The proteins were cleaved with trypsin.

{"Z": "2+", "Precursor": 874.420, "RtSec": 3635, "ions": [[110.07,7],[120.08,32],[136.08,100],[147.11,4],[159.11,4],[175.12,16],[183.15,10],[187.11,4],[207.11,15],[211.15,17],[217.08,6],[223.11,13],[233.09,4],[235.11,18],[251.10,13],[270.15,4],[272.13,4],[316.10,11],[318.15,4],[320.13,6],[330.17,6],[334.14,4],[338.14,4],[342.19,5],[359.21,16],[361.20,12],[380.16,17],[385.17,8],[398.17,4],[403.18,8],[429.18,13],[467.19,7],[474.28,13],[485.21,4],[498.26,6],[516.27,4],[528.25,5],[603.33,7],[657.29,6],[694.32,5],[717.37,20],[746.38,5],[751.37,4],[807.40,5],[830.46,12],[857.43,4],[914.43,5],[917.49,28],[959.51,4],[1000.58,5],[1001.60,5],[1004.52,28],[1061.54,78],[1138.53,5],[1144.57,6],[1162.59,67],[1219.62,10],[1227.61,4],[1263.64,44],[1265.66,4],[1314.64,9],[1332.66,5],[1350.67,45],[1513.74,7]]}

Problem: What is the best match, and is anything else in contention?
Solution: FSYSTTGSSINELWR (confident)

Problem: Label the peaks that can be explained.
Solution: 136.08 -> imm(Y), 1061.54 -> y9, 1162.59 -> y10, 1350.67 -> y12, 1263.64 -> y11, 120.08 -> imm(F), 1004.52 -> y8, 917.49 -> y7, 717.37 -> y5, 235.11 -> b2, 380.16 -> b3-H2O, 175.12 -> y1, 207.11 -> a2, 474.28 -> y3, 251.10 -> int(SY), 223.11 -> int(SY-CO), 361.20 -> y2, 830.46 -> y6, 1513.74 -> y13, 467.19 -> b4-H2O, 603.33 -> y4, 320.13 -> int(SYS-H2O), 1144.57 -> y10-H2O, 1332.66 -> y12-H2O, 233.09 -> int(SY-H2O), 398.17 -> b3, 338.14 -> int(SYS), 485.21 -> b4

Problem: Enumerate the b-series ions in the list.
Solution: b2, b3 and b4.

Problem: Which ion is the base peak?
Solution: m/z 136.08 is due to imm(Y), that is, the immonium ion of tyrosine.

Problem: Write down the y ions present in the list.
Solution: y1, y2, y3, y4, y5, y6, y7, y8, y9, y10, y11, y12 and y13.

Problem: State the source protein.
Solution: Ferrochelatase, mitochondrial (HEM15, P16622), residues 166 to 180.